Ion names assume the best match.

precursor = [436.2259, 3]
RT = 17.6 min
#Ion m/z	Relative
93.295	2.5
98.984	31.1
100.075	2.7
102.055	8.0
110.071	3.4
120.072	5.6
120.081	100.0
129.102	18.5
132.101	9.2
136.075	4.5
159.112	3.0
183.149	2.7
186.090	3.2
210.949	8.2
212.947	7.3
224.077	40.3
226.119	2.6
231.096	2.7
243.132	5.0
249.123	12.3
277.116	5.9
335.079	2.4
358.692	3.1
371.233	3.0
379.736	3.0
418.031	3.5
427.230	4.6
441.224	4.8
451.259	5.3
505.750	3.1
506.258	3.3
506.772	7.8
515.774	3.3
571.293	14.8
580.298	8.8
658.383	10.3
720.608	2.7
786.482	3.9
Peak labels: 132.101 is y1 +L; 658.383 is y5; 786.482 is y6 +K; 451.259 is y7^2 +D; 515.774 is y8^2 +E; 580.298 is y9^2 +E; 277.116 is b2 +FE; 243.132 is y2-H2O; 506.772 is y8-H2O^2; 571.293 is y9-H2O^2; 249.123 is a2; 102.055 is imm. E; 120.081 is imm. F
Top candidate: FEEDKQRIEL [near certain, 99%]
Mods: none | Elemental formula: C57H91N15O20 | Bonds covered: 6 of 9 | Residues whose order the peaks leave open: Q6-E9

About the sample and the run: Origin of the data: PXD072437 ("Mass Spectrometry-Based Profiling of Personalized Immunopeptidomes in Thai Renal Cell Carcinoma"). Sample source (organism): Homo sapiens. Immunopeptidomes of renal cell carcinoma tumours from 13 patients were profiled to find tumour-specific HLA class I ligands and neoantigens. Patient exome sequencing gave personalised protein databases. Peptides were identified by database search and de novo sequencing, and each tumour's peptides were fractionated and run as a fraction series. Sample details: material: kidney tumour tissue; clinical group: renal cell carcinoma; extract: HLA class I immunopeptides (W6/32 immunoprecipitation); fraction: 2. Keep in mind that nobody digested this sample with a protease before measuring it. Spectrometer: Q Exactive HF.